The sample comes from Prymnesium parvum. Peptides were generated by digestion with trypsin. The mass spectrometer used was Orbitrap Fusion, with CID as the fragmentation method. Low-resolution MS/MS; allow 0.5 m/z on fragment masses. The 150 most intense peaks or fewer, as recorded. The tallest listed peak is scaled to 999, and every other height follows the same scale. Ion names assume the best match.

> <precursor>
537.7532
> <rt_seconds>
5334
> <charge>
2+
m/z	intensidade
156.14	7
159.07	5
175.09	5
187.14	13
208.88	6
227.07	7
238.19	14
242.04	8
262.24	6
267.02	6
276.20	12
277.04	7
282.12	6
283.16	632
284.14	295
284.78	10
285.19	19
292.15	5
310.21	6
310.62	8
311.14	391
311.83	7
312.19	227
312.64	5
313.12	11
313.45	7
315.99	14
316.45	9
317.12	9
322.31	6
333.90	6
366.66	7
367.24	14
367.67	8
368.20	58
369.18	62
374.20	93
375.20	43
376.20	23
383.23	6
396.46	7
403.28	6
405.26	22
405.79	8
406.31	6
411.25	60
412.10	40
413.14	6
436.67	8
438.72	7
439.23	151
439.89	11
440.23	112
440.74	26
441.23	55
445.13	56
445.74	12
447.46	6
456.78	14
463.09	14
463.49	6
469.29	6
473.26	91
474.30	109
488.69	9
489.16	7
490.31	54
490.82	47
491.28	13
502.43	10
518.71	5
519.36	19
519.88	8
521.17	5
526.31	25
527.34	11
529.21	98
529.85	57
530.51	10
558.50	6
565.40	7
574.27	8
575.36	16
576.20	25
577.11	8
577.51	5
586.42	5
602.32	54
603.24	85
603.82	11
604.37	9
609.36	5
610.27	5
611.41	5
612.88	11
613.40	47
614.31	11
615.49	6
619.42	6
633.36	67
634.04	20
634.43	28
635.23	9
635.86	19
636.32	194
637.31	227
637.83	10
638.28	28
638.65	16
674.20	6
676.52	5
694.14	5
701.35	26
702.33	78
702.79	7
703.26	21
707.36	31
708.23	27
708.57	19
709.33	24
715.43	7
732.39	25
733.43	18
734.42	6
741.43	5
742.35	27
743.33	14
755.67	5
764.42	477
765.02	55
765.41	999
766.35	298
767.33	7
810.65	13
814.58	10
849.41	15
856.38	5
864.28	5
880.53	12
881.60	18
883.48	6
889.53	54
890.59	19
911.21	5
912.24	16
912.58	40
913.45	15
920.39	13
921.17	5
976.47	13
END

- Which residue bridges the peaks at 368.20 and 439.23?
  For a gap of 71.03, the match is alanine (A), with residue mass 71.04.

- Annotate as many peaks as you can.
  a2 283.16, b2 311.14, b3 368.20, y3 374.20, a4 411.25, b4 439.23, y4 473.26, b5 602.32, y5 636.32, b6 701.35, y6 707.36, y7 764.42

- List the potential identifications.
  YFGAYVFAH
ID confidence: 98%
Other possibilities: nothing close

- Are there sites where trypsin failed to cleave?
  Zero.